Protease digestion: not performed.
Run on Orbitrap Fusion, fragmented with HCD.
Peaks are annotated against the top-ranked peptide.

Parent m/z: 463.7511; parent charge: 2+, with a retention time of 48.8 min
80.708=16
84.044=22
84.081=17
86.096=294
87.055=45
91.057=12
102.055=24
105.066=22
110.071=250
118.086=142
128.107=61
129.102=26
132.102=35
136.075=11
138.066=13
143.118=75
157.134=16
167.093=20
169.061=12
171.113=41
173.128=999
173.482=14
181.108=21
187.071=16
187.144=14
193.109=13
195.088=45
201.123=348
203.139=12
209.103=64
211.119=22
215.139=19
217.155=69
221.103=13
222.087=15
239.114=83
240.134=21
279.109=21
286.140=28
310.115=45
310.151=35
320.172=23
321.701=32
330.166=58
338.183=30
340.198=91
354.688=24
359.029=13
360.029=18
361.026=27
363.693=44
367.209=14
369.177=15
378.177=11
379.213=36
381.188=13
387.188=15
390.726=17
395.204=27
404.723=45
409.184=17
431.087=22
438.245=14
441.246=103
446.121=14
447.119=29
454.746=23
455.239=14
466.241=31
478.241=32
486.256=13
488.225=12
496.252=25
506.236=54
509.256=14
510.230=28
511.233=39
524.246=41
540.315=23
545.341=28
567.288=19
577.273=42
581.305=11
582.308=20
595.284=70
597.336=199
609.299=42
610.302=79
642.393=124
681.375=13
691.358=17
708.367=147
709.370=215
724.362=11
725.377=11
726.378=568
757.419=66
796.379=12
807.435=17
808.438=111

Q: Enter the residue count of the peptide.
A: 9 residues.

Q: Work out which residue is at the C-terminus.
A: L/I (leucine or isoleucine).

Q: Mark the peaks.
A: a2 173.13, y7 726.38, b2 201.12, immonium L/I 86.10, immonium H 110.07, y6 597.34, y7-H2O 708.37, y4 441.25, y3 340.20, internal TH 239.11, internal HA 209.10, b3 330.17, y7 2+ 363.69, y1 132.10, internal THA 310.15, internal VTH 338.18, internal EGV 286.14, internal GVTH 395.20, y7-H2O 2+ 354.69, immonium E 102.06, y5 540.32, internal VTH-H2O 320.17, parent-H2O 2+ 454.75, internal TH-CO 211.12, immonium E-H2O 84.04, internal HA-CO 181.11, internal EG 187.07, b4-H2O 369.18, b4 387.19, parent-NH3 2+ 455.24, b5 486.26, internal TH-H2O 221.10, y2 203.14, internal EG-H2O 169.06, b7 724.36

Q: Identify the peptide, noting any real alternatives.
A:
* SIEGVTHAL [almost certain]